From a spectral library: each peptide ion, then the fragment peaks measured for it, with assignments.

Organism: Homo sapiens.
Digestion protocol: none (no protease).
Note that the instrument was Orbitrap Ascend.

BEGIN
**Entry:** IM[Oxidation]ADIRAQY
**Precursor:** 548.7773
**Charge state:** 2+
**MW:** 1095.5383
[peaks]
110.071: 34
118.123: 23
119.049: 28
120.081: 71
126.055: 24
129.102: 96
132.102: 40
133.086: 46
136.076: 346 Y immonium
138.055: 35
147.113: 29
155.082: 25
157.097: 29
169.134: 40
173.129: 30
177.112: 24
180.102: 330
182.082: 70 y1
187.144: 40
192.102: 136
197.129: 69 b2-CH4SO
200.538: 25
201.106: 22
201.124: 25
202.087: 23
204.087: 32
207.113: 26
216.098: 22
227.023: 24
229.155: 121
233.093: 62
233.150: 36
233.164: 28
237.123: 153
242.114: 28
247.109: 38
251.126: 41
261.089: 41
261.127: 148 b2
265.119: 68
278.114: 120
293.115: 24 y2-NH3
295.117: 28
298.122: 32
301.447: 24
308.184: 23
321.096: 39
350.147: 29
354.130: 32
371.231: 26
401.149: 32
401.696: 35
416.697: 39
442.209: 30
446.264: 30
447.192: 37 b4
447.769: 27
460.737: 16
468.237: 27
492.738: 20
512.799: 30
513.209: 76
513.256: 52
531.141: 44
537.279: 89 y4
539.779: 34
540.264: 52 precursor-NH3++
540.315: 36
563.259: 30
577.323: 34
586.309: 30
608.378: 201
620.309: 40
627.355: 39
650.363: 426 y5
692.346: 99
704.375: 49
741.411: 39
765.393: 195 y6
787.414: 53 b7
802.390: 44
814.364: 38
818.467: 57
832.384: 296
836.425: 1000 y7
846.412: 37
881.451: 43
919.467: 212 y8-CH4SO
983.461: 386 y8
1032.545: 356
1095.541: 320
1096.641: 941
END
Confidence in the match: 0.99